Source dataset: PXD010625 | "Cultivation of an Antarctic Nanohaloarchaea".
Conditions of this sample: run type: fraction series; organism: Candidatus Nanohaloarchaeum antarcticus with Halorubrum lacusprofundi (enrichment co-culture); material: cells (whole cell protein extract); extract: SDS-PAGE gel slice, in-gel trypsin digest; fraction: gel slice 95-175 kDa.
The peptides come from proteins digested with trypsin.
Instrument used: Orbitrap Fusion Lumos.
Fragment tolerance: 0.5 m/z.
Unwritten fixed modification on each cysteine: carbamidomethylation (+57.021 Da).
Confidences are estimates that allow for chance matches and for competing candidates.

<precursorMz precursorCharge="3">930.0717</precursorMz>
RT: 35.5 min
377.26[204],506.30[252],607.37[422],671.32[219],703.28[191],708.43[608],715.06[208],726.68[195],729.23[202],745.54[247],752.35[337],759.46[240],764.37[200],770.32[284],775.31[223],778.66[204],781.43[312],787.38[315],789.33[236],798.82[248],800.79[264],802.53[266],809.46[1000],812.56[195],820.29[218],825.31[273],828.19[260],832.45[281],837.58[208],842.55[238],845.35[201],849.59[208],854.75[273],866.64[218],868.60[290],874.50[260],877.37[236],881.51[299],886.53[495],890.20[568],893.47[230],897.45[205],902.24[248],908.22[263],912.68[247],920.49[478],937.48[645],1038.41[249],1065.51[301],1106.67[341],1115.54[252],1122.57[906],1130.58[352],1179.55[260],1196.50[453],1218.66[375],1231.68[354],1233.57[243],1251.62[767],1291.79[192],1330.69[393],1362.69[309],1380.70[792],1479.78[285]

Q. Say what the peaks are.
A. 377.26 y_3+, 506.30 y_4+, 607.37 y_5+, 708.43 y_6+, 809.46 y_7+, 937.48 y_8+, 1065.51 y_9+, 1122.57 y_10+, 1251.62 y_11+, 1380.70 y_12+, 1479.78 y_13+, 854.75 y_15++, 787.38 b_7+, 1196.50 b_10+, 1233.57 y_11-H2O+, 770.32 b_7-NH3+, 1179.55 b_10-NH3+, 759.46 a_7+

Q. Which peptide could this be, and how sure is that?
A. SAWANQEYMDLVEEGQQTTTESDR, secure, 99%